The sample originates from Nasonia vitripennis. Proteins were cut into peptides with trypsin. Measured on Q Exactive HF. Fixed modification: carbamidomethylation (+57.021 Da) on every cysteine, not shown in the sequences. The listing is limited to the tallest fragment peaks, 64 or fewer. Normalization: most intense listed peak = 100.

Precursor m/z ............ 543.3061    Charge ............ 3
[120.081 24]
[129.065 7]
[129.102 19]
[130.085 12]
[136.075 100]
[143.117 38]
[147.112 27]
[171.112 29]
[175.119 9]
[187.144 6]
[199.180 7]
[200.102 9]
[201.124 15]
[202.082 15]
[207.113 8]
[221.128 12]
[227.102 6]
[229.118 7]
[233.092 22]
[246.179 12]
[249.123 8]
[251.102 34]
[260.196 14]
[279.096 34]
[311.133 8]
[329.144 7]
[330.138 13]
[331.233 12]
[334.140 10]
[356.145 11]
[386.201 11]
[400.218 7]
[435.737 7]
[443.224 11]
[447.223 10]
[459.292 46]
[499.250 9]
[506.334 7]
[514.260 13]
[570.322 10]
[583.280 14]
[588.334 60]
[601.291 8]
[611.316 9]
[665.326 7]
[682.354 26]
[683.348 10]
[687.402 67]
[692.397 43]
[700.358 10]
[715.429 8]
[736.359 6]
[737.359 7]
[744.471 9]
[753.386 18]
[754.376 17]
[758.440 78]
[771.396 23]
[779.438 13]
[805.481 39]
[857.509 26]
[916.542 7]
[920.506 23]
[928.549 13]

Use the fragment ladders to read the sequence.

Precursor m/z 543.3061, charge 3+, neutral mass 1626.896 Da.

The y ions, taken from the C-terminus, build up from water plus a proton (19.018):
y1 147.112: +128.094 = K
y2 260.196: +113.084 = L/I
y3 331.233: +71.037 = A
y ion 459.292: +128.059 = a mass that would fit Q, or A + G
y ion 588.334: +129.042 = E
y ion 687.402: +99.068 = V
y ion 758.440: +71.038 = A
y ion 857.509: +99.069 = V
y ion 928.549: +71.040 = A
Remaining mass between the last y ion and MH+: 699.35 = an open gap

The b series goes from the N-terminus, and its starting value is a proton (1.007):
b2 202.082: +201.075 = a mass that would fit N + S
b3 330.138: +128.056 = Q
b4 443.224: +113.086 = L/I
b5 514.260: +71.036 = A
b6 601.291: +87.031 = S
b7 700.358: +99.067 = V
b8 771.396: +71.038 = A

What the steps support is <201.075>QLASVAVAVE<128.059>ALK; they leave the rest open. L stands for leucine or isoleucine, which have the same mass.

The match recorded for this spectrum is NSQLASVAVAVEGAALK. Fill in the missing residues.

- NS: calculated 201.075, observed 201.075
- GA: calculated 128.059, observed 128.059
Peptide mass: 1626.894 Da (calculated).

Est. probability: 99%
Marked peaks: 129.065 -> internal-GA | 129.102 -> y1-H2O+ | 130.085 -> y1-NH3+ | 143.117 -> internal-VA-CO | 147.112 -> y1+ | 171.112 -> internal-VA | 200.102 -> internal-GAA | 201.124 -> internal-VE-CO | 202.082 -> b2+ | 229.118 -> internal-VE | 260.196 -> y2+ | 329.144 -> internal-EGAA | 330.138 -> b3+ | 331.233 -> y3+ | 400.218 -> internal-SQLA | 443.224 -> b4+ | 459.292 -> y5+ | 514.260 -> b5+ | 570.322 -> y6-H2O+ | 583.280 -> b6-H2O+ | 588.334 -> y6+ | 601.291 -> b6+ | 682.354 -> b7-H2O+ | 687.402 -> y7+ | 700.358 -> b7+ | 753.386 -> b8-H2O+ | 754.376 -> b8-NH3+ | 758.440 -> y8+ | 771.396 -> b8+ | 857.509 -> y9+ | 928.549 -> y10+
Probably mixed in: YDLGEFLVK, charge 2, m/z 542.29; its peaks: 246.179 -> y2+ | 279.096 -> b2+ | 506.334 -> y4+ | 692.397 -> y6+ | 805.481 -> y7+ | 920.506 -> y8+